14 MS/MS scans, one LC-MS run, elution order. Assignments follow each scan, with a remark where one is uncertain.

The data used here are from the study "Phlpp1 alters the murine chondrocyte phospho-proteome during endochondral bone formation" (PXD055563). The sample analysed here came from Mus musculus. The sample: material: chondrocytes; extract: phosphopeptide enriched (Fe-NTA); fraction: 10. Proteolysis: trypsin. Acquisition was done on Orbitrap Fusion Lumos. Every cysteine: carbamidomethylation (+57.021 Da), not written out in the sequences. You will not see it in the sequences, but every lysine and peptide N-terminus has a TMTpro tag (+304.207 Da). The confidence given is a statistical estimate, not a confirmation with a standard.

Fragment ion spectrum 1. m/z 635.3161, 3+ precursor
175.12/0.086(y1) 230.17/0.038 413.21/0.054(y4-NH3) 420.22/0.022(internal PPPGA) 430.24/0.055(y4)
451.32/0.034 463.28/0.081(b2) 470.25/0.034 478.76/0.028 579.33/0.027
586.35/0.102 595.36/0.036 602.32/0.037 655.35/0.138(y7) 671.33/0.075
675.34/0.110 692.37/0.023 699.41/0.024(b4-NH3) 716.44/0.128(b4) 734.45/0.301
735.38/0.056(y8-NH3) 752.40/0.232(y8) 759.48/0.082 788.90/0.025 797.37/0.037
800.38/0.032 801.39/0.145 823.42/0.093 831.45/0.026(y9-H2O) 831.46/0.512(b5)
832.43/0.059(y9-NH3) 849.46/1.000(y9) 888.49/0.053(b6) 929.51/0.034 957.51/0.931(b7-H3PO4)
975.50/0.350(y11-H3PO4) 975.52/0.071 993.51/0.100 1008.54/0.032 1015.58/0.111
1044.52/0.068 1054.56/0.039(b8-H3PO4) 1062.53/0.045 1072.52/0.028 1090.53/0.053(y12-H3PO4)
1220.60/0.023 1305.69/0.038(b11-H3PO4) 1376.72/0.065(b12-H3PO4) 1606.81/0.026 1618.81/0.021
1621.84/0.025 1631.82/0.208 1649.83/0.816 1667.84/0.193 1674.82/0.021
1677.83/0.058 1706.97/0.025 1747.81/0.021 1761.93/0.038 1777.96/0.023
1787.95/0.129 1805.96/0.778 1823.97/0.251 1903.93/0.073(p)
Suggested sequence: GTPRN(deam)GS(ph)PPPGAPASR
P(correct): 90%
Modified residues: deamidation on N5 and phosphorylation on S7
Calculated monoisotopic mass: 1902.9274 Da
Source protein: TSC22 domain family protein 4 (Tsc22d4, Q9EQN3)
Position in protein: 56-71

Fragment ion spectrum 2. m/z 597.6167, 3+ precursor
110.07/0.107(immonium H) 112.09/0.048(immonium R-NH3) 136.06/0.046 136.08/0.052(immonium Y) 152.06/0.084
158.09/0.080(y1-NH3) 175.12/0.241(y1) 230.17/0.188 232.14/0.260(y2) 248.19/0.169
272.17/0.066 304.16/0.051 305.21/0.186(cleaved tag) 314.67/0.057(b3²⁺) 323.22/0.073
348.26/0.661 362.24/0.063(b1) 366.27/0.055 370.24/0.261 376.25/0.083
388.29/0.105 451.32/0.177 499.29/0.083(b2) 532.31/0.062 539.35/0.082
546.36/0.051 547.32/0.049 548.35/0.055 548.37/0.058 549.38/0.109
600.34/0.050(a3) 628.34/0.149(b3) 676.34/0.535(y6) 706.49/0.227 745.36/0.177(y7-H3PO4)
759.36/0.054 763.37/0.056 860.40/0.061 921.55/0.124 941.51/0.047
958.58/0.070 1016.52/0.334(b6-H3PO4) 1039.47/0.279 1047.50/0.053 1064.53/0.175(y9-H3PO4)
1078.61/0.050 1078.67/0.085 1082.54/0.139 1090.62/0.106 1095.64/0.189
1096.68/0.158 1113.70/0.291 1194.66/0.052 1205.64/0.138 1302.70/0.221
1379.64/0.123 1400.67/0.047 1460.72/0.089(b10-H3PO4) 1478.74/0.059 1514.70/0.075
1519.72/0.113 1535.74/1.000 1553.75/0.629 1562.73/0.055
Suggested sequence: GHEYRS(ph)PAFEGR at M+1
P(correct): 90%
Modified residues: phosphorylation on S6
Calculated monoisotopic mass: 1788.8269 Da
Source protein: Death-inducer obliterator 1 (Dido1, Q8C9B9)
Position in protein: 2087-2098

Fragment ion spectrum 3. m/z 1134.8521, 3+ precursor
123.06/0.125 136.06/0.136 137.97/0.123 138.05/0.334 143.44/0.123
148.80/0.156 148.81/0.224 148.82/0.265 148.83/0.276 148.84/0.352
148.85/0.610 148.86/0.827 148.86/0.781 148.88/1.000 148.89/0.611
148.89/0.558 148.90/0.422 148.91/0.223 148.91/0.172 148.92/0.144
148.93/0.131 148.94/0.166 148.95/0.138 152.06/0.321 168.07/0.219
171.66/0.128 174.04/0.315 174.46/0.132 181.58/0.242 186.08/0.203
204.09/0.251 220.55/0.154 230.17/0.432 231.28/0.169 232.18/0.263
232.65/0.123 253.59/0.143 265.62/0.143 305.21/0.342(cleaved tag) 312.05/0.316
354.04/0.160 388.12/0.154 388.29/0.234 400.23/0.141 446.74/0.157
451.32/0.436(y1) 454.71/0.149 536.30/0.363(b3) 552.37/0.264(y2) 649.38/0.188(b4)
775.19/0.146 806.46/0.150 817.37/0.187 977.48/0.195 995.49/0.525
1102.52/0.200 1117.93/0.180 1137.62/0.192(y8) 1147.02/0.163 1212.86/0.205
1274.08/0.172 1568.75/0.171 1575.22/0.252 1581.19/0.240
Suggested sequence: SGSLGS(ph)SN(deam)GDSDTEREVSDSQAGQNTK
P(correct): 60%

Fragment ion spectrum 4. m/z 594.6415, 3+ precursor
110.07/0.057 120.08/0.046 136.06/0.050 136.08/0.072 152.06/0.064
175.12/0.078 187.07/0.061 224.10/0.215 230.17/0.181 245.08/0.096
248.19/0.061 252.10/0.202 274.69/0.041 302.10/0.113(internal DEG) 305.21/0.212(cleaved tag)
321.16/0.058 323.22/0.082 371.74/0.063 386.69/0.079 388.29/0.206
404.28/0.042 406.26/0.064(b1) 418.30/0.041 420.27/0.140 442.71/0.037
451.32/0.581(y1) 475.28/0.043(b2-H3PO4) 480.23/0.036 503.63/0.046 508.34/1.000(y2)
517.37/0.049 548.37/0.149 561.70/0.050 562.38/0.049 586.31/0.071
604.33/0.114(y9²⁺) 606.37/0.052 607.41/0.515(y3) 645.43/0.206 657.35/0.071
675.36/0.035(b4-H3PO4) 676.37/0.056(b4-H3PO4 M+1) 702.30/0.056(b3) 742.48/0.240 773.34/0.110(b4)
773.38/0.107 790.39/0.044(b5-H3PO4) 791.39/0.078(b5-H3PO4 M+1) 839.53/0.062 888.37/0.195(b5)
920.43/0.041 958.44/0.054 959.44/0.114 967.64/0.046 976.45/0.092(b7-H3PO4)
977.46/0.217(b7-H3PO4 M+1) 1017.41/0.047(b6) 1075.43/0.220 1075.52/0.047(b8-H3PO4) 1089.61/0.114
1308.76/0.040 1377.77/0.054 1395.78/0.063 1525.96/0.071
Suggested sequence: TS(ph)EADEGVVGK at M+2
P(correct): 98%
Modified residues: phosphorylation on S2
Calculated monoisotopic mass: 1778.8949 Da
Source protein: Nuclear factor interleukin-3-regulated protein (Nfil3, O08750)
Position in protein: 274-284

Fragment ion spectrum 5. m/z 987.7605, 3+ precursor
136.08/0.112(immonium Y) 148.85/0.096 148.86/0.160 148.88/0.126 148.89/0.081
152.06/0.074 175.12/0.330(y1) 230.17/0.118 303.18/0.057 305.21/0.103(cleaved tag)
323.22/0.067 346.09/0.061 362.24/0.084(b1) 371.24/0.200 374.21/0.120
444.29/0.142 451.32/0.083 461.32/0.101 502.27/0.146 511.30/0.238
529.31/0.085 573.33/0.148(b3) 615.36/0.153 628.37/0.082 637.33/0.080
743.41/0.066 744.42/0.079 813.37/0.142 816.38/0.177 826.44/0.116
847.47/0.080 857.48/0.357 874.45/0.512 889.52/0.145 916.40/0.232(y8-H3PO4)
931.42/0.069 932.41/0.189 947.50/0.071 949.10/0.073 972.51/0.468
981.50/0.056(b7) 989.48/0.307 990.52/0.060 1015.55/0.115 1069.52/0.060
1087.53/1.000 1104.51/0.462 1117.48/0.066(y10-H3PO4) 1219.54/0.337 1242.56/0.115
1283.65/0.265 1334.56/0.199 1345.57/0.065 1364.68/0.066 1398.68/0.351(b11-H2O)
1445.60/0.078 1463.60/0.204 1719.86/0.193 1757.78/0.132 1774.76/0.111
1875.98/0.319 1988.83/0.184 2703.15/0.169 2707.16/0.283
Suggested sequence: GPNYTSGYGTNSELSNPSET(ph)ESER at M+1
P(correct): 15%
Not ruled out: GPNYTSGYGTNSELSNPSETES(ph)ER at M+1 (prob. 15%); GPNYTSGYGTNSELSNPS(ph)ETESER at M+1 (prob. 15%)

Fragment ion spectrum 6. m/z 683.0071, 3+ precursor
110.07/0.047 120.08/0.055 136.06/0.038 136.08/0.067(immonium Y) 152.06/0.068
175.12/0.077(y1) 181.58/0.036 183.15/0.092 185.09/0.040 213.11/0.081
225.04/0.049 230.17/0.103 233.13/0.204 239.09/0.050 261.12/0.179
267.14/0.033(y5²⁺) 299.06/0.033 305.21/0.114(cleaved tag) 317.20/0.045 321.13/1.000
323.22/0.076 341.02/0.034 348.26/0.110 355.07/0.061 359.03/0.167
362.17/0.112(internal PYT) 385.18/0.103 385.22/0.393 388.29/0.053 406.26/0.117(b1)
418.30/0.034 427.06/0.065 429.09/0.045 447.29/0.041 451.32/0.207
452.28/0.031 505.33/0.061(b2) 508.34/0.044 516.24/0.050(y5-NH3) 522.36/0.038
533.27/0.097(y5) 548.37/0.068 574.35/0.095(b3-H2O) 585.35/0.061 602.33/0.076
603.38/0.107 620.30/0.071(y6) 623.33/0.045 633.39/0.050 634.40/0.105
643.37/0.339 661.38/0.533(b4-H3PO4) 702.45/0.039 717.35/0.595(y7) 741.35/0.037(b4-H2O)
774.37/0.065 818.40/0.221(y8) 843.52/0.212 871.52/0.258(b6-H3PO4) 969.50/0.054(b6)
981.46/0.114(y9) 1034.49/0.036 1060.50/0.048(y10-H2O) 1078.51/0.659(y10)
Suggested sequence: TVSS(ph)PIPYTPSPSSSR
P(correct): 55%
Not ruled out: TVS(ph)SPIPYTPSPSSSR (prob. 40%)
Source protein: Coiled-coil domain-containing protein 6 (Ccdc6, D3YZP9)
Position in protein: 342-357

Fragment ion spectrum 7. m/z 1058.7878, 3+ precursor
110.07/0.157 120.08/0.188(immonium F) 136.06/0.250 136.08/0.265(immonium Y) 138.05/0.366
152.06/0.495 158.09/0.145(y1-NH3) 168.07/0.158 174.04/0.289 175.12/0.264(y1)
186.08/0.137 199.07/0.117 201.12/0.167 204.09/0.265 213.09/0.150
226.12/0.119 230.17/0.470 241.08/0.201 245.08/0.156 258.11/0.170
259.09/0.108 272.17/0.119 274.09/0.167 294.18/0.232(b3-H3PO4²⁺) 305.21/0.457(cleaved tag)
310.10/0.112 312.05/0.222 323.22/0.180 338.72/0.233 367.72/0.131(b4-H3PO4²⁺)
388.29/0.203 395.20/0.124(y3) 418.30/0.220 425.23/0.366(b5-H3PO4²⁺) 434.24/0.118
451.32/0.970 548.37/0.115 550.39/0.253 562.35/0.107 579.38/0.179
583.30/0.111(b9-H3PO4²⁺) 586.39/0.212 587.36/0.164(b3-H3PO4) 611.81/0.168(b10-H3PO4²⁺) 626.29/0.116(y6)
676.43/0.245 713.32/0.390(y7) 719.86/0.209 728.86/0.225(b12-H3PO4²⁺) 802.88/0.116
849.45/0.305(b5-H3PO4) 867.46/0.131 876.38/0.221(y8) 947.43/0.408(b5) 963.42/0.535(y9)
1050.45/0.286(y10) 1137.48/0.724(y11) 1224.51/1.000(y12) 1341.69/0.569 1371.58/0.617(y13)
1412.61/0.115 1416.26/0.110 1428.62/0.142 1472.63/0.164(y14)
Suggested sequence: RGS(ph)FDATGSGFSM(ox)TFSSSSYSSSGYGR at M+1
P(correct): 99%
Modified residues: phosphorylation on S3 and oxidation on M13
Calculated monoisotopic mass: 3172.3406 Da
Source protein: Plectin (Plec, Q9QXS1)
Position in protein: 4647-4673

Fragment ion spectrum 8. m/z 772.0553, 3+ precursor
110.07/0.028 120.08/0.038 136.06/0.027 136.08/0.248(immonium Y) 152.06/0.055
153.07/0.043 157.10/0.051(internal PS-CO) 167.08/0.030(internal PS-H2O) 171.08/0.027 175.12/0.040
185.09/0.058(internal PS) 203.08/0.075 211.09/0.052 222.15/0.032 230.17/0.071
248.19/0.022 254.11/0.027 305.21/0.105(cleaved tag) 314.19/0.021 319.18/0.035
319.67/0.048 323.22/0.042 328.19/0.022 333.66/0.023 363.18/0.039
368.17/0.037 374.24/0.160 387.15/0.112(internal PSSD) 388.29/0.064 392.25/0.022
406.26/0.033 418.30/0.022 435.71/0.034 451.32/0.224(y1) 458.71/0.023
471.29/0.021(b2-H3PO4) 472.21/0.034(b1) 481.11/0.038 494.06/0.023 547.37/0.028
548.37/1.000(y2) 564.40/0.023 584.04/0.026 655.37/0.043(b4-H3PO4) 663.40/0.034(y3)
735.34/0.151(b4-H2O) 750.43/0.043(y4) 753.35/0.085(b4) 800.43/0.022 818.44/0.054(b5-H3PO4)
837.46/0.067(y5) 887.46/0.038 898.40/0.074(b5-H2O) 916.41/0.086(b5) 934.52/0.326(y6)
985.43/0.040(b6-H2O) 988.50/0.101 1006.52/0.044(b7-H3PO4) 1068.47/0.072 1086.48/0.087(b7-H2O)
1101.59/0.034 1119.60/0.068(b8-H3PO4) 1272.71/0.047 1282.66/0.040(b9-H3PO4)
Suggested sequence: S(ph)PPSYSTLYPSSDPK
P(correct): 99%
Modified residues: phosphorylation on S1
Calculated monoisotopic mass: 2313.1427 Da
Source protein: Synaptopodin (Synpo, Q8CC35)
Position in protein: 567-581

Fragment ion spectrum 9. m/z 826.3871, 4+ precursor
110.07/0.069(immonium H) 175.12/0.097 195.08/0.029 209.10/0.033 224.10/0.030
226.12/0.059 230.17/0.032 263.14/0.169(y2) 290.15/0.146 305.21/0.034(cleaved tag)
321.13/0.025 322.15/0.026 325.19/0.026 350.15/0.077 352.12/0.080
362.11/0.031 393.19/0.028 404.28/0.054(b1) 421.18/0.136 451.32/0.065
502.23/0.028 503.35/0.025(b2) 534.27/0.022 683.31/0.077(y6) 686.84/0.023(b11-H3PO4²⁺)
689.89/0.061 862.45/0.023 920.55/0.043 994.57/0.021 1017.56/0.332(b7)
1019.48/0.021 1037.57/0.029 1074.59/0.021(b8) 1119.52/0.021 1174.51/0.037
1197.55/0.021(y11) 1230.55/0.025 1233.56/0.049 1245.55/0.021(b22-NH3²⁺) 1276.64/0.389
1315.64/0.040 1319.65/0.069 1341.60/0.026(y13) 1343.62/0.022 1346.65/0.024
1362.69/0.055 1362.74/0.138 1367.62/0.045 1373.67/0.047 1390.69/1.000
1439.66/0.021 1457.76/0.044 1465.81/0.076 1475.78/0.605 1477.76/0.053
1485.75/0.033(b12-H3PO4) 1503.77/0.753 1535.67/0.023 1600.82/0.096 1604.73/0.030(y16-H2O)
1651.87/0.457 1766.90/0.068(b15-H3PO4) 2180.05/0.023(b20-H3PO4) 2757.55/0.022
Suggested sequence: VVGGREN(deam)GS(ph)DNLPPSPGSGDQTLPDHAPF
P(correct): 75%

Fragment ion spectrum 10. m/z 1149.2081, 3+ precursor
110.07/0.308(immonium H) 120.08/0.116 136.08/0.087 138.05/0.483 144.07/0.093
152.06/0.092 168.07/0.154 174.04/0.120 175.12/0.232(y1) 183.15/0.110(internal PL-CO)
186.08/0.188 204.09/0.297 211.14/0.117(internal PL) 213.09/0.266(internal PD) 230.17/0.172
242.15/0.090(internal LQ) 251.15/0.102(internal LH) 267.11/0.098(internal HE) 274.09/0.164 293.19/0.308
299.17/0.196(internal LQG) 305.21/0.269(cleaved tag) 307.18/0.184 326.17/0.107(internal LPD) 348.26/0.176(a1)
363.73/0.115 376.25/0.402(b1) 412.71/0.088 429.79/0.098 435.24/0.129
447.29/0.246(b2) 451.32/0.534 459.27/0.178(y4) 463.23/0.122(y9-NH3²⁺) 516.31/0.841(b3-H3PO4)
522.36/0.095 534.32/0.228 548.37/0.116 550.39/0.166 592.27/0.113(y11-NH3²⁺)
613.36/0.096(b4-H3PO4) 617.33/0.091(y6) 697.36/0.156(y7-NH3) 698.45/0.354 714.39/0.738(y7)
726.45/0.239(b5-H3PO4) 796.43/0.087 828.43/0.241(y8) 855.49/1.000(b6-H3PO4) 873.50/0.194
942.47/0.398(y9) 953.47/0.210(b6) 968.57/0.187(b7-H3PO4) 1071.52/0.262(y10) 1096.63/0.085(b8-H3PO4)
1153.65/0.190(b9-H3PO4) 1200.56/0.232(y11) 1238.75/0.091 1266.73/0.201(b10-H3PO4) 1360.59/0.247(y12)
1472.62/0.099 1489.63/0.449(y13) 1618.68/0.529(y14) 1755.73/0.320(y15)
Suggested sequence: AAS(ph)PLELQGLPDLHEECEENNPSAGNLR at M+1
P(correct): 99%
Modified residues: phosphorylation on S3
Calculated monoisotopic mass: 3443.5989 Da
Source protein: Neuroepithelial cell-transforming gene 1 protein (Net1, Q9Z206)
Position in protein: 506-533

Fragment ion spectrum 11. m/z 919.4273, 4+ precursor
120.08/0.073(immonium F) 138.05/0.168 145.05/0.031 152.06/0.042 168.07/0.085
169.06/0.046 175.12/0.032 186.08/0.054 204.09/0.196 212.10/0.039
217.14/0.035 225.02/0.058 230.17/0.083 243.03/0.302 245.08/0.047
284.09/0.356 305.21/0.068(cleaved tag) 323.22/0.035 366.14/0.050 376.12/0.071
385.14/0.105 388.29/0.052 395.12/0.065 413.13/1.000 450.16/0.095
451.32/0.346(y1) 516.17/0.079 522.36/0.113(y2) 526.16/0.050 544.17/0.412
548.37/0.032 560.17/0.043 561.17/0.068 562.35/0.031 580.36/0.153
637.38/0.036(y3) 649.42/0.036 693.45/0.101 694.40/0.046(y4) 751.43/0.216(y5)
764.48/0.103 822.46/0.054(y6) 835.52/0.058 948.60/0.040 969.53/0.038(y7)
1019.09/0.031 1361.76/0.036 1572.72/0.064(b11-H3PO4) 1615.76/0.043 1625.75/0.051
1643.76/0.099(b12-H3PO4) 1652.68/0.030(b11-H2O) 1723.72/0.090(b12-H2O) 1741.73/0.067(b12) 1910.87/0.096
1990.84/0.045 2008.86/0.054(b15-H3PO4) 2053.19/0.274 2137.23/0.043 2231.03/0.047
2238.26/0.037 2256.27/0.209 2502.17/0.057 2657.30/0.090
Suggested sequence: SNS(ph)FSDEREFSAPST(ph)PTGTLEFAGGDAK at M+1
P(correct): 15%
Not ruled out: S(ph)NSFSDEREFSAPST(ph)PTGTLEFAGGDAK at M+1 (prob. 15%); SNS(ph)FSDEREFSAPS(ph)TPTGTLEFAGGDAK at M+1 (prob. 15%); SNSFS(ph)DEREFSAPST(ph)PTGTLEFAGGDAK at M+1 (prob. 10%)

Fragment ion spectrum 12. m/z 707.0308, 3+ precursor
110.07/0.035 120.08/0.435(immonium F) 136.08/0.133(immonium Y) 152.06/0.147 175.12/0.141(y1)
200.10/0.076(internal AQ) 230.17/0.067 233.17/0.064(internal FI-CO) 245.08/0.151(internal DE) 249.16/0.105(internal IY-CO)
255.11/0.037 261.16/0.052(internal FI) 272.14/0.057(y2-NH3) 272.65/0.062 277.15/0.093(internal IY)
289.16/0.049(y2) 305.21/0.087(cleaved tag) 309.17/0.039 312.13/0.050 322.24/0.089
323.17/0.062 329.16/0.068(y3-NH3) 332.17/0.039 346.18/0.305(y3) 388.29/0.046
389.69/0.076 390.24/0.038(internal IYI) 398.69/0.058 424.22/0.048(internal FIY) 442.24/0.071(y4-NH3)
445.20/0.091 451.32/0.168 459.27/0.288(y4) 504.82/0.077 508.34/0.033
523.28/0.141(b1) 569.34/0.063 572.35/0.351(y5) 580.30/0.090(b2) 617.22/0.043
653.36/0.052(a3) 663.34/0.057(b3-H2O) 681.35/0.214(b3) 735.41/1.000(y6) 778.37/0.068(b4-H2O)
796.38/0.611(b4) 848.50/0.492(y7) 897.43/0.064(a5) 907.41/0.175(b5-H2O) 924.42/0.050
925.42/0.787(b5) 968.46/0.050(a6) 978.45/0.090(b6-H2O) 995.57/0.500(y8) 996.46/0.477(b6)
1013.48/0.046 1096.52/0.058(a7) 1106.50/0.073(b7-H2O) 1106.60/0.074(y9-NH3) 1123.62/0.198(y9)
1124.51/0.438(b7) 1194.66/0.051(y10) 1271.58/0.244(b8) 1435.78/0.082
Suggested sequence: W(diox)GTDEAQFIYILGNR
P(correct): 90%
Modified residues: dioxidation on W1
Calculated monoisotopic mass: 2118.0707 Da

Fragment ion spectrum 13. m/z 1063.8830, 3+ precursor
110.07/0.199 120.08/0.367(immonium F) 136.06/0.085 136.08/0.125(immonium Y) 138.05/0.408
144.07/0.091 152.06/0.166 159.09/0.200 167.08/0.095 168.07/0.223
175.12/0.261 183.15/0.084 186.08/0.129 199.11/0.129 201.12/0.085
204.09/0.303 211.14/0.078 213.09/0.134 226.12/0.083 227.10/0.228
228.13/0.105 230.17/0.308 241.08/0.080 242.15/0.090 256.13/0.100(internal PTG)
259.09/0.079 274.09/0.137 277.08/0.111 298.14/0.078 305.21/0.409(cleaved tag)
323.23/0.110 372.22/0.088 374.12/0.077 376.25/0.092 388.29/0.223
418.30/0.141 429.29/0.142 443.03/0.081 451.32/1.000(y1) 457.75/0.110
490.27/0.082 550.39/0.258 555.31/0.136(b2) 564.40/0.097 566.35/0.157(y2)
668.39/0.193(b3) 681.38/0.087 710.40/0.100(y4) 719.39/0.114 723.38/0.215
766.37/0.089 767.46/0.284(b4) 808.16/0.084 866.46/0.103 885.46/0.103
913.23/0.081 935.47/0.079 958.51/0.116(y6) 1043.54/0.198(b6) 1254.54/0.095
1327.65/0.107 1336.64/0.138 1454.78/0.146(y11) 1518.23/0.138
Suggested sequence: YSLVM(ox)EADSGTFLPTGLQFTGSDK at M+1
P(correct): 90%
Modified residues: oxidation on M5
Calculated monoisotopic mass: 3187.6244 Da
Source protein: Carboxypeptidase Q (Cpq, Q9WVJ3)
Position in protein: 355-378

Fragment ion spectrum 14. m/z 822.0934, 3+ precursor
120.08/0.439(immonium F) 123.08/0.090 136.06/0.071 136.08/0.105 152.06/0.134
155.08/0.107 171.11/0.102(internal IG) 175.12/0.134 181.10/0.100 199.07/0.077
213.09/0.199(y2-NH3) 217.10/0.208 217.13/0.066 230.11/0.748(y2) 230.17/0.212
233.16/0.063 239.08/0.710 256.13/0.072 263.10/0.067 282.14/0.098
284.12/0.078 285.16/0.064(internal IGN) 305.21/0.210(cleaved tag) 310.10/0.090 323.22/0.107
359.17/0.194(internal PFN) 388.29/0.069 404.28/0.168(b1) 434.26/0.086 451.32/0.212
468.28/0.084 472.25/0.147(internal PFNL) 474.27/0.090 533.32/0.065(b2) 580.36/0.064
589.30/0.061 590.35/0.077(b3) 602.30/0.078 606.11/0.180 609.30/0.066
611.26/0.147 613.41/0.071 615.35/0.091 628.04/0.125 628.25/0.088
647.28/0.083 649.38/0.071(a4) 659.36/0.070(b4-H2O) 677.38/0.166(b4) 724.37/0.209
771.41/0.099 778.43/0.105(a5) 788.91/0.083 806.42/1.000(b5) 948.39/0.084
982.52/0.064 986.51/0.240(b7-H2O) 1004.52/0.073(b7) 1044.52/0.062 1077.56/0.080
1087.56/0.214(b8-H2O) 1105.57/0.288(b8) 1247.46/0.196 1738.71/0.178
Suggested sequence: VEGSEPTTPFNLFIGNLNPN
P(correct): 90%
Modified residues: only the fixed ones
Calculated monoisotopic mass: 2463.2606 Da
Source protein: Nucleolin (Ncl, P09405)
Position in protein: 300-319